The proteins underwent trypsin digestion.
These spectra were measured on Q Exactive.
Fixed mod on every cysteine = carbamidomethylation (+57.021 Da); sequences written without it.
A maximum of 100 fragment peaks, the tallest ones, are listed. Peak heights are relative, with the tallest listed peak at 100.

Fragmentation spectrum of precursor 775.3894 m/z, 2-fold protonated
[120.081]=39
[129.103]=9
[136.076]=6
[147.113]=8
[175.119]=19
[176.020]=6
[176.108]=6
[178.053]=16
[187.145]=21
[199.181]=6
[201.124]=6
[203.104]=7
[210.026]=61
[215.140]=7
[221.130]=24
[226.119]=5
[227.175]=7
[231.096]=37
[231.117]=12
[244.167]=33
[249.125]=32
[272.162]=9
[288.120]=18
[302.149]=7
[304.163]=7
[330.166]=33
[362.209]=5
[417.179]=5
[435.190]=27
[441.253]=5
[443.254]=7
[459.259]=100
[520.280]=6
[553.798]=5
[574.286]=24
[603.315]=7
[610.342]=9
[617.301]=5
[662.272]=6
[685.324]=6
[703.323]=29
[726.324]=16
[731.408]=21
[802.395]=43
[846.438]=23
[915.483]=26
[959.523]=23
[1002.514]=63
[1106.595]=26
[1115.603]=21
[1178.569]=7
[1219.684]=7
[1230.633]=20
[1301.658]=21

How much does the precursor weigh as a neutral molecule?
The m/z less the proton mass (1.00728), all multiplied by 2, is 1548.764 Da.

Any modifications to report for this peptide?
No.

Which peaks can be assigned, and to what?
120.081 (imm F), 129.103 (y1-H2O), 147.113 (y1), 201.124 (internal LS), 221.130 (a2), 226.119 (internal PQ), 231.117 (b2-H2O), 249.125 (b2), 288.120 (internal TAD), 302.149 (b3-H2O), 362.209 (y3), 417.179 (b4-H2O), 435.190 (b4), 441.253 (y4-H2O), 459.259 (y4), 574.286 (y5), 617.301 (b6-H2O), 685.324 (y6-H2O), 703.323 (y6), 802.395 (y7), 915.483 (y8), 1002.514 (y9), 1115.603 (y10), 1230.633 (y11), 1301.658 (y12)

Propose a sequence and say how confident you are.
FTADLSLVEDPQSK
Confidence: 99%